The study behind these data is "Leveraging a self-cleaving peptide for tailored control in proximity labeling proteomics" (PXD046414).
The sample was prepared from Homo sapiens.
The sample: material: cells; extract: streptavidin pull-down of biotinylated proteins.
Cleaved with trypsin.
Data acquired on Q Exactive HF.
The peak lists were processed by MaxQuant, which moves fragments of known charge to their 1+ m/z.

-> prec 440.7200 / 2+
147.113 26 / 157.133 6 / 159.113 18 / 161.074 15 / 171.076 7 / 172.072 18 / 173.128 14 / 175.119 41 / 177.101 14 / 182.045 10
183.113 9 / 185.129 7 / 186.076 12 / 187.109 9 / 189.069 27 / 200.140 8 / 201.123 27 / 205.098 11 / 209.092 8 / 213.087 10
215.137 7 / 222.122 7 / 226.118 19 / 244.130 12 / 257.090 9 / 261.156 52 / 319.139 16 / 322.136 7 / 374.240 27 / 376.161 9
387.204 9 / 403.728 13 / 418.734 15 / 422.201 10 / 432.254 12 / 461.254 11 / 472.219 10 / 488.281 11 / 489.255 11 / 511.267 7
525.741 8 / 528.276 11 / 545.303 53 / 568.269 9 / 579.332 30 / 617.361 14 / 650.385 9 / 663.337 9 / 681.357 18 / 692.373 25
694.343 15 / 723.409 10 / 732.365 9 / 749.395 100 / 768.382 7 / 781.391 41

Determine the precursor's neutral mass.
879.425 Da [(m/z − 1.00728) × 2].

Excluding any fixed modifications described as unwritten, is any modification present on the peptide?
Modifications to report: none.

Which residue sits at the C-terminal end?
Residue: lysine (K).

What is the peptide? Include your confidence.
MGFGNLNK - very strong

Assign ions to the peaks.
y1 147.113
y2 261.156
y3 374.240
y4 488.281
y5 545.303
y6 692.373
y7 749.395
b2 189.069
y2-NH3 244.130
y5-NH3 528.276
y7-NH3 732.365
a2 161.074
FGN internal 319.139
GFGN internal 376.161

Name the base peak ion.
Peak at m/z 749.395, assigned y7: the last 7 residues (GFGNLNK), charge 1+.

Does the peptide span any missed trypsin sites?
Zero missed sites.

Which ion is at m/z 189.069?
The m/z 189.069 peak is b2, meaning the first 2 residues (MG), charge 1+.